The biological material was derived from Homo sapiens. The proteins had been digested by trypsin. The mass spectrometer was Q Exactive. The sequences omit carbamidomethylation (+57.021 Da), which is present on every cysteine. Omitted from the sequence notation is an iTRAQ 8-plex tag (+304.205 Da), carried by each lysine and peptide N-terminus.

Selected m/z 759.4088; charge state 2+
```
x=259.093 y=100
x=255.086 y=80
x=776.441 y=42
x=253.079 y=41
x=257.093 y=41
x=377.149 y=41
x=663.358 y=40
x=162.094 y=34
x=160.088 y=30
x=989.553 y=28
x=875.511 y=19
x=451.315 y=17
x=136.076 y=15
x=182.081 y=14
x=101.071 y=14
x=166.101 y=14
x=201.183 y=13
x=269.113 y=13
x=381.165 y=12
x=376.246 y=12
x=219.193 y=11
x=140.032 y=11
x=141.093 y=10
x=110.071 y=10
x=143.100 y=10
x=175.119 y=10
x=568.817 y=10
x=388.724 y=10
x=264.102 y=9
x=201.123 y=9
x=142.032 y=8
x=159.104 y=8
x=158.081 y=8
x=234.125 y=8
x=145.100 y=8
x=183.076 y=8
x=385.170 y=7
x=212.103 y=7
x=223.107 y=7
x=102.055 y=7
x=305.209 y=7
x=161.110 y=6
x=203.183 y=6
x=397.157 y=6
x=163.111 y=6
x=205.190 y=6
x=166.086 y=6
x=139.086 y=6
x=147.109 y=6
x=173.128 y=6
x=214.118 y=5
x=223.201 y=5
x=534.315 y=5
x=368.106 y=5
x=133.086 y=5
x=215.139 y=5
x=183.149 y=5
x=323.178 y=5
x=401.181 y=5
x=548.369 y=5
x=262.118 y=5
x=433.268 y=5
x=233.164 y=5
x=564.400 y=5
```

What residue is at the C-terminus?
Residue: tyrosine (Y).

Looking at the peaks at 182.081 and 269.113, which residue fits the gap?
The distance between the peaks is 87.032, which fits the residue mass of serine (S), 87.032.

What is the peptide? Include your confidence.
AGTELVNFLSY
Est. probability: 99%

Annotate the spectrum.
ion	m/z
immonium E	102.055
immonium Y	136.076
y1+	182.081
y2+	269.113
whole tag	305.209
b1+	376.246
b2+	433.268
b3+	534.315
b4+	663.358
b5+	776.441
b6+	875.511
b7+	989.553

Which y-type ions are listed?
y1 and y2.